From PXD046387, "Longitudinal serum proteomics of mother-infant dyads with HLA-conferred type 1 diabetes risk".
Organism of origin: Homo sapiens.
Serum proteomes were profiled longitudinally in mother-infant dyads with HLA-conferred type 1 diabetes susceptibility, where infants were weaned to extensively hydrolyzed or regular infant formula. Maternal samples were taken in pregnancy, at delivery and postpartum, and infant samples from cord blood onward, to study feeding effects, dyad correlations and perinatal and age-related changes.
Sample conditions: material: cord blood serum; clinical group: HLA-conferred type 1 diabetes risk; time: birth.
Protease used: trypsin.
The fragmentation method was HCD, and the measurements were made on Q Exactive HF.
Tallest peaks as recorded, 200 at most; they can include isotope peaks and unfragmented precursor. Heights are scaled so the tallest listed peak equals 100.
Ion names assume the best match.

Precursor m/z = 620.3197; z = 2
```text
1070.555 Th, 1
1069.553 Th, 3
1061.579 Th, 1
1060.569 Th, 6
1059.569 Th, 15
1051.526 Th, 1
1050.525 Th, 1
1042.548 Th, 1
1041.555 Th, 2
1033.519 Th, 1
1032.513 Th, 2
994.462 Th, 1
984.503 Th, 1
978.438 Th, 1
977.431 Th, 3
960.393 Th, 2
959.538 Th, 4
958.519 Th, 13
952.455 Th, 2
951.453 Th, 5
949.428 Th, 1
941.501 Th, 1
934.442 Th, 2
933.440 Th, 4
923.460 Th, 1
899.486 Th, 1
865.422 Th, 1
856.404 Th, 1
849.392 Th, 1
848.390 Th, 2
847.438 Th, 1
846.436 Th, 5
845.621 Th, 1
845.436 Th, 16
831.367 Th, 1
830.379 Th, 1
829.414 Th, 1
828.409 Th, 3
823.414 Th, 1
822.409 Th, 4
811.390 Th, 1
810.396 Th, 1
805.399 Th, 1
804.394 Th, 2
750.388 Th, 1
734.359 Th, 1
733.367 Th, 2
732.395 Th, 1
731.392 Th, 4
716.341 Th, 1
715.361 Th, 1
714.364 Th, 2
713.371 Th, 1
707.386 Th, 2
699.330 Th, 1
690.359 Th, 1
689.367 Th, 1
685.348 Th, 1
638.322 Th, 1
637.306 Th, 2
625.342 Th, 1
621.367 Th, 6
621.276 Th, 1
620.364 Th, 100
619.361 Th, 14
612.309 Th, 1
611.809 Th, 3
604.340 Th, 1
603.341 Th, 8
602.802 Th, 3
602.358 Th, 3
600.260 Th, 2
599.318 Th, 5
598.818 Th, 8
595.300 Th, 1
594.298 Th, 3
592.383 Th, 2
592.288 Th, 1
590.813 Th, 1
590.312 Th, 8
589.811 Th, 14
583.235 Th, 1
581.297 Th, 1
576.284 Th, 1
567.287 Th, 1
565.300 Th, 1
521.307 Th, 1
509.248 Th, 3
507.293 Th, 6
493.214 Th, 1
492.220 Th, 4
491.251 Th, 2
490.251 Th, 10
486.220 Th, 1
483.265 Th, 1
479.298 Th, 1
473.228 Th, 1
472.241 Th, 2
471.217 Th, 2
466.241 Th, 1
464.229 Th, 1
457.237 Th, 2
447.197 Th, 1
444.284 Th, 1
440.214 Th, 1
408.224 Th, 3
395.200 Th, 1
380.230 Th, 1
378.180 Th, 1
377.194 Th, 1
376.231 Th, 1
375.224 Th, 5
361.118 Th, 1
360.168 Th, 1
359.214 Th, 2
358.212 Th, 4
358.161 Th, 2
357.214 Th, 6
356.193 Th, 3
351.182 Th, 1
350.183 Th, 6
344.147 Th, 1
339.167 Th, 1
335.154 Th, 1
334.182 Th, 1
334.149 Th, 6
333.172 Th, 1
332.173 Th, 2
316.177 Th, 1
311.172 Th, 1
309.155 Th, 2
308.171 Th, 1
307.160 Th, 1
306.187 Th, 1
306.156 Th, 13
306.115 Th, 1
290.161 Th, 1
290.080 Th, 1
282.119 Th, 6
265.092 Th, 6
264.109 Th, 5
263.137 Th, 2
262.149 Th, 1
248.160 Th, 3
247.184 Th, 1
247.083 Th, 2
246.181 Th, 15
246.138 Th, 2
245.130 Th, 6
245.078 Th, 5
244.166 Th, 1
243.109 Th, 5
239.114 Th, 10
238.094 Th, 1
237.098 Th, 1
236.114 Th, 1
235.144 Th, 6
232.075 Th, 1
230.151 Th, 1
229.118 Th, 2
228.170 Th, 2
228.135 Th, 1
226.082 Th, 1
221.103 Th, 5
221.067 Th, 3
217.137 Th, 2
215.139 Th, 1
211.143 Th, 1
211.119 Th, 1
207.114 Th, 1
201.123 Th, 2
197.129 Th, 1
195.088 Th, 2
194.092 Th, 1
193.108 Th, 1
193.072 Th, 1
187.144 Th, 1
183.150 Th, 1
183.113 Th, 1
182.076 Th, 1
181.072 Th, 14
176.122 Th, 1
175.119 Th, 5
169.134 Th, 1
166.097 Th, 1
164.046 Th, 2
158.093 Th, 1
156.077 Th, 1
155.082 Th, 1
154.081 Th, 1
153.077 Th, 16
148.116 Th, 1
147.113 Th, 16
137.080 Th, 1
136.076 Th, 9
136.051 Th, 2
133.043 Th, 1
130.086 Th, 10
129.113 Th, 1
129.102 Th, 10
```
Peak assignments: 147.113: y1 +K, 246.181: y2 +V, 375.224: y3 +E, 490.251: y4 +D, 603.341: y5 +I, 731.392: y6 +Q, 845.436: y7 +N, 958.519: y8 +L, 1059.569: y9 +T, 181.072: b1 +(carb)-H, 282.119: b2 +T, 395.200: b3 +L, 509.248: b4 +N, 637.306: b5 +Q, 750.388: b6 +I, 865.422: b7 +D, 994.462: b8 +E, 129.102: y1-H2O, 130.086: y1-NH3, 228.170: y2-H2O, 357.214: y3-H2O, 472.241: y4-H2O, 473.228: y4-NH3, 714.364: y6-NH3, 828.409: y7-NH3, 941.501: y8-NH3, 1041.555: y9-H2O, 264.109: b2-H2O, 377.194: b3-H2O, 492.220: b4-NH3, 733.367: b6-NH3, 848.390: b7-NH3, 977.431: b8-NH3, 153.077: a1, 611.809: parent-NH3 2+, 187.144: internal TL-CO, 197.129: internal TL-H2O, 201.123: internal ID-CO, 215.139: internal TL, 228.135: internal LN, 229.118: internal ID, 243.109: internal NQ, 245.078: internal DE, 344.147: internal DEV, 356.193: internal LNQ, 358.161: internal IDE, 457.237: internal TLNQ, 471.217: internal NQID, 486.220: internal QIDE, 148.116: y1 isotope, 154.081: a1 isotope, 182.076: b1 isotope, 247.184: y2 isotope, 491.251: y4 isotope, 604.340: y5 isotope, 612.309: parent-NH3 2+ isotope, 715.361: y6-NH3 isotope, 732.395: y6 isotope, 829.414: y7-NH3 isotope, 846.436: y7 isotope, 847.438: y7 2nd isotope, 849.392: b7-NH3 isotope, 978.438: b8-NH3 isotope, 1060.569: y9 isotope, 1061.579: y9 2nd isotope
Sequence: (carb)-HTLNQIDEVK, probability 0.90
Molecular formula: C52H86N16O19
Calculated monoisotopic mass: 1238.6255 Da
Backbone bonds with an ion: 9 of 9
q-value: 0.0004
Precursor neutral mass: 1238.625 Da
Order not shown by the fragments: none